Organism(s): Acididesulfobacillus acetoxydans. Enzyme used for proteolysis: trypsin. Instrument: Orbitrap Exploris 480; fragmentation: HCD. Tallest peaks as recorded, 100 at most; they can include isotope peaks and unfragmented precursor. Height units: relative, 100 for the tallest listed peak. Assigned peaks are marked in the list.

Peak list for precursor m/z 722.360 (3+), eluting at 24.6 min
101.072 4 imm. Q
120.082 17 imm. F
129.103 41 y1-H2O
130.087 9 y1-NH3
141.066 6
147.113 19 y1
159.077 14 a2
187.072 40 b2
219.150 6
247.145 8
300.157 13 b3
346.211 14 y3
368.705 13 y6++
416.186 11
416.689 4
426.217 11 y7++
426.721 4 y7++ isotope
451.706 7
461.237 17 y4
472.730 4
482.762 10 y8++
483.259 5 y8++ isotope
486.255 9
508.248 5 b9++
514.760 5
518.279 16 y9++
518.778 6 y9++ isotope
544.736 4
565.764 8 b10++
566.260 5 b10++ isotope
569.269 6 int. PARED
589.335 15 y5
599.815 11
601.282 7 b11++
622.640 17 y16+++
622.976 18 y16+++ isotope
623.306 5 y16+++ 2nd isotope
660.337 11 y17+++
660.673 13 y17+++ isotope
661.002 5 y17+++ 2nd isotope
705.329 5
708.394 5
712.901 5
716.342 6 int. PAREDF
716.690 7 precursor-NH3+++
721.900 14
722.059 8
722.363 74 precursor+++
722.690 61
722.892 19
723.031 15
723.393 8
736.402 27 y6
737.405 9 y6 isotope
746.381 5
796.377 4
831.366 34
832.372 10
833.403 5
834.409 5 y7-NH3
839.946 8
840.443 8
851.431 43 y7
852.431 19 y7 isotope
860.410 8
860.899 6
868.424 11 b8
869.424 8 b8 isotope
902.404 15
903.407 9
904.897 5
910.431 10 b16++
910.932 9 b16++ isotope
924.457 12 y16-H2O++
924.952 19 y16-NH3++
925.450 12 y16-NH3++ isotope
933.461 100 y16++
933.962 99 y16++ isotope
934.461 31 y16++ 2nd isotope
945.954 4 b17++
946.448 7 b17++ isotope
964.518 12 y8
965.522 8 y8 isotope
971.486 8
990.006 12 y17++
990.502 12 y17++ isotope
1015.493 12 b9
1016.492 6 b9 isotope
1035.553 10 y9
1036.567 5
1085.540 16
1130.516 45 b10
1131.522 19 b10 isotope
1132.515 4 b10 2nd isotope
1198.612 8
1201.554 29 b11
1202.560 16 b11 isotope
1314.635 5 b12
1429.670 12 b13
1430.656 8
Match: GEIPAREDFDALDFKDAQK
Match probability: 99%
PTMs: none
Elemental formula: C95H145N25O33
Calculated monoisotopic mass: 2164.0437 Da
Protein: Uncharacterized protein (DEACI_0292, A0A8S0XAB8)
Organism: Acididesulfobacillus acetoxydans
Measured neutral mass: 2164.058 Da